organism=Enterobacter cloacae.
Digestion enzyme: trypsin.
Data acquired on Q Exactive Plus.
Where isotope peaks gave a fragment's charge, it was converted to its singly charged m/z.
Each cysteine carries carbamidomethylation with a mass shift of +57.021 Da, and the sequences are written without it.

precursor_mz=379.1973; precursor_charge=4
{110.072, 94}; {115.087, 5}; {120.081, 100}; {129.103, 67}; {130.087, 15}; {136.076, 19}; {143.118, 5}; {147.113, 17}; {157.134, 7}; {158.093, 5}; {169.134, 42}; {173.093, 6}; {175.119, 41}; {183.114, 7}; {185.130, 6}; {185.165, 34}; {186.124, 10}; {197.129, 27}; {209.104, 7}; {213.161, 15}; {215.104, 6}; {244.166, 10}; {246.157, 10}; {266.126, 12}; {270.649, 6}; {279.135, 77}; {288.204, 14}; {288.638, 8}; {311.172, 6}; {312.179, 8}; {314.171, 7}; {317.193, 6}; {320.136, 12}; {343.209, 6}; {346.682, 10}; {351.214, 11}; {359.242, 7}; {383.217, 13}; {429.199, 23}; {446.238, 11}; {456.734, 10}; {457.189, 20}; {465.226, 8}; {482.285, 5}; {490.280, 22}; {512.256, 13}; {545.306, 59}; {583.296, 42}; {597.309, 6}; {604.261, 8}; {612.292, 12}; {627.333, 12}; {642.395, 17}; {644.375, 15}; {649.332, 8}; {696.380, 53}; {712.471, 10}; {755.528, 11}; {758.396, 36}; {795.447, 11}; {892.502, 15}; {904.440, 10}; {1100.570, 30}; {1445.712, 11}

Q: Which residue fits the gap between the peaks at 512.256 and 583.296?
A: Subtraction gives 71.040, which matches the residue mass of alanine (A) (71.037).

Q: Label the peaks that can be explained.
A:
  175.119 y1 +R
  246.157 y2 +A
  383.217 y3 +H
  512.256 y4 +E
  583.296 y5 +A
  696.380 y6 +L
  795.447 y7 +V
  892.502 y8 +P
  158.093 y1-17
  320.136 b3-18
  604.261 b5-18
  173.093 a2
  314.171 internal LAE
  110.072 immonium H
  120.081 immonium F

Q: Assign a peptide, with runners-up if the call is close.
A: EAHHFPVLAEHAR [99%]

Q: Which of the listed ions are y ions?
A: y1, y2, y3, y4, y5, y6, y7 and y8.